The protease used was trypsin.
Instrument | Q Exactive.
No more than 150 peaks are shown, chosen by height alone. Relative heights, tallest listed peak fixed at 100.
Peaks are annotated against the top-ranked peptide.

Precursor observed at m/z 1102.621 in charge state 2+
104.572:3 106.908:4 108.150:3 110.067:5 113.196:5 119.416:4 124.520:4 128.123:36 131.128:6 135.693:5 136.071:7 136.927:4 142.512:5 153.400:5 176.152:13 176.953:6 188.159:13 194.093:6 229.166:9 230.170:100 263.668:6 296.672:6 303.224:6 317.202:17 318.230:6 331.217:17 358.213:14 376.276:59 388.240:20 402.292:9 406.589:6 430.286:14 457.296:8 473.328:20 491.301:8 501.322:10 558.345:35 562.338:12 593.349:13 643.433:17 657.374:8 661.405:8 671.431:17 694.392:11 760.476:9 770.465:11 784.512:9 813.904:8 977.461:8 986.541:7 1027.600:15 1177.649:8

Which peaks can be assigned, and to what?
reporter = 128.123 | tag ion = 230.170 | a1 = 303.224 | b1 = 331.217 | y1 = 376.276 | b2 = 388.240 | a3 = 473.328 | y2 = 491.301 | b3 = 501.322 | b4 = 558.345 | y3 = 562.338 | a5 = 643.433 | y4 = 661.405 | b5 = 671.431 | y5 = 760.476 | b6 = 784.512 | b8 = 1027.600 | y9 = 1177.649

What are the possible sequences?
1. (tmt)-TGLGLLQDSGLC(cam)VVADK(tmt) | high, 99%

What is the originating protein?
DNA-directed RNA polymerase I subunit RPA2 (POLR1B, Q9H9Y6), residues 443 to 459.

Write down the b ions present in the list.
b1, b2, b3, b4, b5, b6 and b8.

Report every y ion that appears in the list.
y1, y2, y3, y4, y5 and y9.

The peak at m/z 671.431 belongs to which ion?
Peak at m/z 671.431, assigned b5: the first 5 residues (TGLGL), charge 1+.